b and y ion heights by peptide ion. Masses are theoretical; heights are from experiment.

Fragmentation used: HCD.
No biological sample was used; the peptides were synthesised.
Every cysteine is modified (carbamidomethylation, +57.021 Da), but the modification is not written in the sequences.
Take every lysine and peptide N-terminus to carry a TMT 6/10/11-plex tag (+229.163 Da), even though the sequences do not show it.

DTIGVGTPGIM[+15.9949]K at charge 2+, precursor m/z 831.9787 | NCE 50
#1 345.197 -- 999 b1
#2 376.276 -- 180 y1
#3 446.245 -- 539 b2
#4 559.329 -- 160 b3
#5 616.350 -- 330 b4
#6 715.419 -- 60 b5
#7 772.440 -- 70 b6
#8 873.488 -- 20 b7

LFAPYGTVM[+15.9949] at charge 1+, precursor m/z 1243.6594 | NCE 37
#1 166.053 -- 40 y1
#2 265.122 -- 30 y2
#3 343.254 -- 659 b1
#4 490.323 -- 999 b2
#5 561.360 -- 729 b3
#6 658.413 -- 40 b4
#7 683.307 -- 20 y6
#8 821.476 -- 60 b5
#9 878.497 -- 70 b6
#10 979.545 -- 50 b7

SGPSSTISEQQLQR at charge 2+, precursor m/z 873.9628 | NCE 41
#1 175.119 -- 999 y1
#2 303.178 -- 220 y2
#3 317.202 -- 849 b1
#4 374.224 -- 539 b2
#5 416.262 -- 180 y3
#6 471.276 -- 50 b3
#7 544.320 -- 150 y4
#8 558.308 -- 310 b4
#9 645.341 -- 430 b5
#10 672.379 -- 509 y5
#11 746.388 -- 859 b6
#12 801.421 -- 140 y6
#13 859.472 -- 450 b7
#14 888.453 -- 280 y7
#15 946.504 -- 300 b8
#16 1001.537 -- 180 y8
#17 1075.547 -- 280 b9
#18 1102.585 -- 140 y9
#19 1189.617 -- 140 y10
#20 1203.605 -- 160 b10
#21 1276.649 -- 70 y11
#22 1331.664 -- 70 b11
#23 1373.702 -- 140 y12
#24 1430.723 -- 180 y13
#25 1572.807 -- 120 b13

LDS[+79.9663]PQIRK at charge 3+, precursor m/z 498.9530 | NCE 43
#1 266.692 -- 80 y2 2+
#2 323.234 -- 120 y3 2+
#3 343.254 -- 380 b1
#4 376.276 -- 629 y1
#5 387.263 -- 30 y4 2+
#6 435.790 -- 999 y5 2+
#7 458.281 -- 739 b2
#8 532.377 -- 20 y2
#9 645.461 -- 10 y3

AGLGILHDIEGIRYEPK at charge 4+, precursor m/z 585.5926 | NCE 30
#1 446.284 -- 125 b7 2+
#2 473.328 -- 166 y2
#3 503.798 -- 291 b8 2+
#4 528.334 -- 333 b4
#5 529.289 -- 583 y11 3+
#6 546.324 -- 208 y7 2+
#7 560.340 -- 42 b9 2+
#8 566.984 -- 125 y12 3+
#9 610.845 -- 208 y8 2+
#10 623.014 -- 83 b15 3+
#11 623.686 -- 42 y14 3+
#12 624.861 -- 42 b10 2+
#13 641.418 -- 624 b5
#14 667.388 -- 458 y9 2+
#15 724.901 -- 999 y10 2+
#16 754.502 -- 500 b6
#17 793.430 -- 624 y11 2+
#18 849.972 -- 125 y12 2+

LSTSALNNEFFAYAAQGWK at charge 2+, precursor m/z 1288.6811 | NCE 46
#1 343.254 -- 909 b1
#2 376.276 -- 490 y1
#3 430.286 -- 709 b2
#4 531.334 -- 589 b3
#5 562.355 -- 140 y2
#6 618.366 -- 999 b4
#7 619.377 -- 390 y3
#8 689.403 -- 709 b5
#9 747.435 -- 40 y4
#10 802.487 -- 270 b6
#11 818.472 -- 50 y5
#12 889.509 -- 40 y6
#13 916.530 -- 210 b7
#14 1030.573 -- 120 b8
#15 1052.573 -- 10 y7
#16 1159.616 -- 100 b9
#17 1306.684 -- 10 b10